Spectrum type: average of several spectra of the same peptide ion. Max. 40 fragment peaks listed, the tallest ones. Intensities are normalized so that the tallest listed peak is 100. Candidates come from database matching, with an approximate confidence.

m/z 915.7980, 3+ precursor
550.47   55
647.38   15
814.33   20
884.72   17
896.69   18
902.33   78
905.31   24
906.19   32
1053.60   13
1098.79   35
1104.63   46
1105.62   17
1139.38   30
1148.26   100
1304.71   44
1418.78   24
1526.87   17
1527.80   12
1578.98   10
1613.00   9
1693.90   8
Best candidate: [+304.2054]-NAQLC[+57.0215]VLAEDC[+57.0215]NQPDYVK[+304.2054] (prob. 60%); else anything else (prob. 40%)
Interpreted peaks: 550.47 = y2 | 902.33 = b13-H2O++ | 1053.60 = y6 | 1098.79 = b16++ | 1139.38 = b17-H2O++ | 1148.26 = b17++ | 1418.78 = b10 | 1578.98 = b11

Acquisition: The sample comes from Arabidopsis thaliana. Fragmentation = CID. Expect fragment mass errors of up to 0.5 m/z.